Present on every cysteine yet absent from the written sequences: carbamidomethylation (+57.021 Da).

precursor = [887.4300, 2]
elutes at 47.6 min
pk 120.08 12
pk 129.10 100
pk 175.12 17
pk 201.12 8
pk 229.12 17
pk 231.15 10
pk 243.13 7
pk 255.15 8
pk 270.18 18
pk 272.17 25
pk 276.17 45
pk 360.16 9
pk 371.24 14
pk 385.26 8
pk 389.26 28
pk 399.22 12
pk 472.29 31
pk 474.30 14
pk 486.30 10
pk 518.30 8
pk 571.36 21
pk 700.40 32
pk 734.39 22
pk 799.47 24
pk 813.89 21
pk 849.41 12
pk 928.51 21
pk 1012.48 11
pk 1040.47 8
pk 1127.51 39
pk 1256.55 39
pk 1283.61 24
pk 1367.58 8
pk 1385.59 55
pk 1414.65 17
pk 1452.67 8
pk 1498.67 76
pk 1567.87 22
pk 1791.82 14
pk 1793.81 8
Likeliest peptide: FKLQ(deam)EDYDMESVLR (probable)
Mods: deamidation on Q4
Formula: C78H120N18O27S
Precursor error: +9.2 ppm
Matched intensity: 48%
Stretches of unproven order: M9-E10, S11-L13
Fragment annotation: 175.12 y1+; 474.30 y4+; 734.39 y6+; 849.41 y7+; 1012.48 y8+; 1127.51 y9+; 1256.55 y10+; 1385.59 y11+; 1498.67 y12+; 813.89 y13++; 276.17 b2+; 389.26 b3+; 518.30 b4+; 1367.58 y11-H2O+; 371.24 b3-H2O+; 243.13 int LQ(deam); 120.08 imm. F

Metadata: This one is from Homo sapiens. The protease here was trypsin. Ion dissociation was performed by HCD.